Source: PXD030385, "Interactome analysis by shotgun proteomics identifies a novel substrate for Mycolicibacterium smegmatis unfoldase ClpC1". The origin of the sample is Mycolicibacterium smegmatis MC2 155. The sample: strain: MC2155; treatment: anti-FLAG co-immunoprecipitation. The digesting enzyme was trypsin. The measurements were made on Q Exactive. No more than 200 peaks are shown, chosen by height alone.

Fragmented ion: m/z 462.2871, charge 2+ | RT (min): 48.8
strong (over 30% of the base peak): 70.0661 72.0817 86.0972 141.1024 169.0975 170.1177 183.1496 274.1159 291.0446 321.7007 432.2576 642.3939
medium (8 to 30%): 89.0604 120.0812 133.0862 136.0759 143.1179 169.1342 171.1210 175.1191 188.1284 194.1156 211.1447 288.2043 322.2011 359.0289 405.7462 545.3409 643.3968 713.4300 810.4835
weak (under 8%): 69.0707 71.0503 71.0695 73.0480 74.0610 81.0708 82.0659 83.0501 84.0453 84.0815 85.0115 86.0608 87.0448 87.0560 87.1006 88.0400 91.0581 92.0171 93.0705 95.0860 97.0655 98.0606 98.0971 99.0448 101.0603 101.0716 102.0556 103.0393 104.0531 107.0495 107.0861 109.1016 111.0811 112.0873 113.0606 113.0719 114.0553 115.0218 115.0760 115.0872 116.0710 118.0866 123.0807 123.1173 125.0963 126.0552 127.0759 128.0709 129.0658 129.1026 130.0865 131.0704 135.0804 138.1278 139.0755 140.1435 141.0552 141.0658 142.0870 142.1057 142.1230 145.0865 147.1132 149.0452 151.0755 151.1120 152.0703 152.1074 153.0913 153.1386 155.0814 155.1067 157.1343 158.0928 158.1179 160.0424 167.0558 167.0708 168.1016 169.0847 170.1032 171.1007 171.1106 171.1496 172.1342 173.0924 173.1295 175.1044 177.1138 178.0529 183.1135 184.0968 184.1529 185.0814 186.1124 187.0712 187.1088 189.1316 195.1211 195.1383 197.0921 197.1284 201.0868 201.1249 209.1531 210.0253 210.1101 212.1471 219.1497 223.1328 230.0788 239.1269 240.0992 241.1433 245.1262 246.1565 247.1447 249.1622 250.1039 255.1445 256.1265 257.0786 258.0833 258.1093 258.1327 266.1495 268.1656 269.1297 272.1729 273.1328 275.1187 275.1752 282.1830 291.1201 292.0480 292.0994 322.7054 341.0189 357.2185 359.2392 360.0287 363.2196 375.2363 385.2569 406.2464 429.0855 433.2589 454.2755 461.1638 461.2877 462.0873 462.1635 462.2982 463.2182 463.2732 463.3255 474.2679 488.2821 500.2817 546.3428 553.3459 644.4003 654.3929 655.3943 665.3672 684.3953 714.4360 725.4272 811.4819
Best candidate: IPAPIGLSR
Confidence: 99%
Mods: none
Elemental formula: C42H74N12O11
Calculated monoisotopic mass: 922.5600 Da
Precursor error: -0.4 ppm
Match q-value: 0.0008
Source protein: Cytochrome D ubiquinol oxidase, subunit II (cydB, A0QXA7)
Protein's organism: Mycolicibacterium smegmatis
Order not shown by the fragments: L7-S8
Ions assigned:
70.0661	Imm-P
71.0695	Imm-P M+1
86.0972	Imm-L/I
87.1006	Imm-L/I M+1
112.0873	Imm-R-NH3
158.0928	y(1)-NH3+
175.1191	y(1)+
183.1496	a(2)+
184.1529	a(2)+ M+1
211.1447	b(2)+
212.1471	b(2)+ M+1
245.1262	y(2)-NH3+
266.1495	int PAP
268.1656	int PIG
282.1830	b(3)+
321.7007	y(6)++
322.2011	y(6)++ M+1
322.7054	y(6)++ M+2
357.2185	y(7)++
375.2363	y(3)+
405.7462	y(8)++
406.2464	y(8)++ M+1
432.2576	y(4)+
433.2589	y(4)+ M+1
545.3409	y(5)+
546.3428	y(5)+ M+1
642.3939	y(6)+
643.3968	y(6)+ M+1
644.4003	y(6)+ M+2
713.4300	y(7)+
714.4360	y(7)+ M+1
810.4835	y(8)+
811.4819	y(8)+ M+1